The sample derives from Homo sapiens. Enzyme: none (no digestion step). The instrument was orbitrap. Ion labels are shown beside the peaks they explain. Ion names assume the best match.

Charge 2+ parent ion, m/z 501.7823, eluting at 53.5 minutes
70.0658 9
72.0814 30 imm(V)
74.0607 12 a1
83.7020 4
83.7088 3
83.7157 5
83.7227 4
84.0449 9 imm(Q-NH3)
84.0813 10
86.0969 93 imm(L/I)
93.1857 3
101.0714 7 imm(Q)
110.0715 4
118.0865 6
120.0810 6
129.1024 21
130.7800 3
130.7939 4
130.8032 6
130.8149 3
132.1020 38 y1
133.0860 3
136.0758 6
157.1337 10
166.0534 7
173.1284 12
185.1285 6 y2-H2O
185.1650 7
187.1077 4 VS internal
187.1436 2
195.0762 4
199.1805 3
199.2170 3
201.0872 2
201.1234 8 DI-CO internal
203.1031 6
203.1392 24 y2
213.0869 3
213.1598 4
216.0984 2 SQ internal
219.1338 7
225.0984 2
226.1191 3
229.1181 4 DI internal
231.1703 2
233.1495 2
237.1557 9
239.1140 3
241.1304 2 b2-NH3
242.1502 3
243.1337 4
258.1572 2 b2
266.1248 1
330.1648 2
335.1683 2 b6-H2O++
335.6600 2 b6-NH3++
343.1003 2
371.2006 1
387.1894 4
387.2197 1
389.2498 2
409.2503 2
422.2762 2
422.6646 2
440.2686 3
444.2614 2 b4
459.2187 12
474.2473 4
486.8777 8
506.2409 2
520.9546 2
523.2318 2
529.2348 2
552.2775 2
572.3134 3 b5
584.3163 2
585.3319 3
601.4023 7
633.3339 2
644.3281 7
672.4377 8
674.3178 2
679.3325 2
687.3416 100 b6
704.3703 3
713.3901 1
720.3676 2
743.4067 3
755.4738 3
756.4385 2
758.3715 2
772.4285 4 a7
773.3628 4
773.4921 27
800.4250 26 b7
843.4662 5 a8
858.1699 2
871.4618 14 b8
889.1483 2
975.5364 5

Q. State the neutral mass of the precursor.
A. Subtract 1.00728 from the m/z and multiply the result by 2: 1001.550 Da.

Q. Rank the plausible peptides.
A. TRVSQDIAL
Match confidence: 99%

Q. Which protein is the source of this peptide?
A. Pyrin (MEFV, O15553), residues 500 to 508.

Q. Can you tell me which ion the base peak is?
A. m/z 687.3416 corresponds to b6, i.e. the first 6 residues (TRVSQD), charge 1+.